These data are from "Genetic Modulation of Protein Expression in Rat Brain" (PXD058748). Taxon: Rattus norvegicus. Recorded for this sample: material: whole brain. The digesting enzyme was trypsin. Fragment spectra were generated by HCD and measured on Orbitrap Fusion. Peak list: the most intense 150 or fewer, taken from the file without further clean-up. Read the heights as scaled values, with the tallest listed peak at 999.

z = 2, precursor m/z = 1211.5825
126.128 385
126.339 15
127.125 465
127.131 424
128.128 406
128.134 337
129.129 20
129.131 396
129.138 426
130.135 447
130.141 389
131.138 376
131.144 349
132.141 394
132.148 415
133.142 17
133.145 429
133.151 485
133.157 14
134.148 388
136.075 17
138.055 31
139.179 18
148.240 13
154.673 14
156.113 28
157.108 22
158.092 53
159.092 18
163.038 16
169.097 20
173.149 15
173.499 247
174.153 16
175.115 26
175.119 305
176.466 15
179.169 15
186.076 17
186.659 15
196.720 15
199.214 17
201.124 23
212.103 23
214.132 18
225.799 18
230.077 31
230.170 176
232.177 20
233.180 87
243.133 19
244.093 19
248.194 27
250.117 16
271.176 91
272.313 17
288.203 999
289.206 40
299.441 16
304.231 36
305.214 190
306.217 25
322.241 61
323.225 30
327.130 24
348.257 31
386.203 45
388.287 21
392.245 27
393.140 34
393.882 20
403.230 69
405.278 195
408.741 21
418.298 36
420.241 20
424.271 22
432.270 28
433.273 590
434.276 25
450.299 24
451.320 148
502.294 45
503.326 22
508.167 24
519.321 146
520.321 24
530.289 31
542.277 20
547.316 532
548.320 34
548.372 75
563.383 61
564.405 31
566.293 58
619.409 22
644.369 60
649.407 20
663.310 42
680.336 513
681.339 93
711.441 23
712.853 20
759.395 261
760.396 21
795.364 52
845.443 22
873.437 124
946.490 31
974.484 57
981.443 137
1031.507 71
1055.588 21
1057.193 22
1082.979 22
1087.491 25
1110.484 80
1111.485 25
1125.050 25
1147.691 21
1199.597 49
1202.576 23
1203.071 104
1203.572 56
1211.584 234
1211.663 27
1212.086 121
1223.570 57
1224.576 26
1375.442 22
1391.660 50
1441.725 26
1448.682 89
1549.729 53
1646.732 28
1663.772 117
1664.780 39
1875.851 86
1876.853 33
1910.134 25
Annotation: reporter 126.128, reporter 127.125, reporter 127.131, reporter 128.128, reporter 128.134, reporter 129.129, reporter 129.131, reporter 129.138, reporter 130.135, reporter 130.141, reporter 131.138, reporter 131.144, reporter 132.141, reporter 132.148, reporter 133.142, reporter 133.145, reporter 133.151, reporter 133.157, reporter 134.148, Imm-Y 136.075, y1-H2O 157.108, y1-NH3 158.092, Imm-W 159.092, int PA 169.097, y1 175.119, int NP 212.103, int DN 230.077, int LE 243.133, y2-NH3 271.176, y2 288.203, y2 M+1 289.206, intact tag 305.214, intact tag M+1 306.217, int NPD 327.130, y3-NH3 386.203, int DNY 393.140, y3 403.230, a1 405.278, b1 433.273, b1 M+1 434.276, int DNYD 508.167, a2 519.321, a2 M+1 520.321, b2-NH3 530.289, b2 547.316, b2 M+1 548.320, y4 566.293, b3 644.369, y5-NH3 663.310, y5 680.336, y5 M+1 681.339, b4 759.395, b4 M+1 760.396, y6 795.364, a5 845.443, b5 873.437, a6 946.490, b6 974.484, y7 981.443, b7 1031.507, y8 1110.484, y8 M+1 1111.485, b9 1199.597, p-H2O^2 1202.576, p-NH3^2 1203.071, p-NH3^2 M+1 1203.572, p^2 1211.584, p^2 M+1 1212.086, y9 1223.570, y9 M+1 1224.576, y11 1391.660, b11 1441.725, y12 1448.682, y13 1549.729, y14-NH3 1646.732, y14 1663.772, y14 M+1 1664.780, y16 1875.851, y16 M+1 1876.853
First choice: [TMTpro]-QNPDNTGPALEWDNYDLR
Confidence: 99%
Molecular formula: C99[13C]7H157N27[15N]2O36
Calculated monoisotopic mass: 2421.1522 Da
Intensity explained: 86%
Cleavages seen: 16 of 17
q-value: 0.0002
Precursor neutral mass: 2421.150 Da
Residues whose order the peaks leave open: P8-A9